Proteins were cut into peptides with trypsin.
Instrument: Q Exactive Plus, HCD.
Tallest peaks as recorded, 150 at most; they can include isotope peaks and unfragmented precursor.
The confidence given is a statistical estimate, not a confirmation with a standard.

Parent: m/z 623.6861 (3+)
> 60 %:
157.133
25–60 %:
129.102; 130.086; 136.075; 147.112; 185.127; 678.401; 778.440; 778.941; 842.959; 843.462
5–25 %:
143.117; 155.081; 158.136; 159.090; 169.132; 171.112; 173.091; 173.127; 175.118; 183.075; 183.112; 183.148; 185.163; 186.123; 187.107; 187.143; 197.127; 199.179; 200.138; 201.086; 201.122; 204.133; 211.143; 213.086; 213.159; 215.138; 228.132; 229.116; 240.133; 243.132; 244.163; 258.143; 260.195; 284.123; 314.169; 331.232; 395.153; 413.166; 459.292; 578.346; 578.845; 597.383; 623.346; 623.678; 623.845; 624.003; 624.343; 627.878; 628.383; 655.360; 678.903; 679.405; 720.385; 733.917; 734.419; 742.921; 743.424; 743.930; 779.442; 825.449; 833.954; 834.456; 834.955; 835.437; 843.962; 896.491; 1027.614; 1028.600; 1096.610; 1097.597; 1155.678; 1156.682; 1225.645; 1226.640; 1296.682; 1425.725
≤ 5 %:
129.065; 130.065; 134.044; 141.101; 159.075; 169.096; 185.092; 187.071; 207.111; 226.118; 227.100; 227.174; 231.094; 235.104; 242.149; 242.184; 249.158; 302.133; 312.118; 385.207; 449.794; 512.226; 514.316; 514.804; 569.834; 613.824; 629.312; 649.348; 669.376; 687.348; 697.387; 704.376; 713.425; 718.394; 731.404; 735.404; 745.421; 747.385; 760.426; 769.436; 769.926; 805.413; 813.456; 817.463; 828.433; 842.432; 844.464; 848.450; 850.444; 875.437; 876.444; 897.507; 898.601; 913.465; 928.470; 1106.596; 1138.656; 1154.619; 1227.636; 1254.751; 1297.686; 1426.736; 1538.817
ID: ALEAETVQEVRALGAALK, near certain
Modified residues: none; Chemical formula: C81H141N23O27; Precursor error: -0.1 ppm; Share of listed intensity explained: 67%; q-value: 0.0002; Residues whose order the peaks leave open: A1-L2, V10-R11, A12-L13, G14-A15
Assigned peaks: 129.07 = internal GA; 129.10 = y1-H2O; 130.09 = y1-NH3; 143.12 = internal LG-CO; 147.11 = y1; 157.13 = a2; 158.14 = a2 isotope; 171.11 = internal LG; 173.09 = internal EA-CO; 173.13 = internal TV-CO; 183.08 = internal EA-H2O; 183.11 = internal TV-H2O; 185.13 = b2; 200.14 = internal VQ-CO; 201.09 = internal EA; 201.12 = internal TV; 213.09 = internal ET-H2O; 215.14 = internal LE-CO; 228.13 = internal VQ; 229.12 = internal EV; 231.09 = internal ET; 242.15 = internal ALG; 242.18 = y2-H2O; 243.13 = internal LE; 260.20 = y2; 284.12 = internal AET-H2O; 302.13 = internal AET; 314.17 = b3; 331.23 = y3; 385.21 = b4; 449.79 = y9++; 459.29 = y5; 514.32 = y10++; 569.83 = y11-NH3++; 578.35 = y11++; 578.85 = y11++ isotope; 613.82 = b11++; 627.88 = y12++; 628.38 = y12++ isotope; 678.40 = y13++; 678.90 = y13++ isotope; 679.41 = y13++ 2nd isotope; 733.92 = y14-H2O++; 734.42 = y14-H2O++ isotope; 742.92 = y14++; 743.42 = y14++ isotope; 743.93 = y14++ 2nd isotope; 769.44 = y15-H2O++; 769.93 = y15-NH3++; 778.44 = y15++; 778.94 = y15++ isotope; 779.44 = y15++ 2nd isotope; 833.95 = y16-H2O++; 834.46 = y16-H2O++ isotope; 834.96 = y16-H2O++ 2nd isotope; 842.43 = b8; 842.96 = y16++; 843.46 = y16++ isotope; 843.96 = y16++ 2nd isotope; 844.46 = y16++ 3rd isotope; 1027.61 = y10; 1138.66 = y11-NH3; 1155.68 = y11; 1156.68 = y11 isotope; 1226.64 = b11; 1227.64 = b11 isotope; 1254.75 = y12; 1538.82 = b15